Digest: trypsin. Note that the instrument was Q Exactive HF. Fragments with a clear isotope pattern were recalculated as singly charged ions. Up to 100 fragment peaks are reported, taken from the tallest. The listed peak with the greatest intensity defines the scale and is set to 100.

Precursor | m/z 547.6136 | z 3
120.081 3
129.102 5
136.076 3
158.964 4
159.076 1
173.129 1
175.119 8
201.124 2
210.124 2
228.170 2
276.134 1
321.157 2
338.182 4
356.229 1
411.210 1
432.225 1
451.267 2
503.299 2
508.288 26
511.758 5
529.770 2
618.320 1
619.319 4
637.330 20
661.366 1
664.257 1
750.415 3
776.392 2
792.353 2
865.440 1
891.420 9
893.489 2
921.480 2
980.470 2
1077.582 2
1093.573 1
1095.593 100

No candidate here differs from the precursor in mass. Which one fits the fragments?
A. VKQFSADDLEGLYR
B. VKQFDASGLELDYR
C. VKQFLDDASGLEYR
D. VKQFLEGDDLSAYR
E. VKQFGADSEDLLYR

A: VKQFSADDLEGLYR. How many b and y ions does each candidate match? 14 for A, 8 for B, 6 for C, 5 for D and 6 for E.

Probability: 0.99
Fragment matches: 120.081 -> immonium F | 136.076 -> immonium Y | 159.076 -> int. SA | 175.119 -> y1 | 228.170 -> b2 | 276.134 -> int. QF | 321.157 -> y2-NH3 | 338.182 -> y2 | 356.229 -> b3 | 451.267 -> y3 | 503.299 -> b4 | 508.288 -> y4 | 619.319 -> y5-H2O | 637.330 -> y5 | 661.366 -> b6 | 750.415 -> y6 | 776.392 -> b7 | 865.440 -> y7 | 891.420 -> b8 | 980.470 -> y8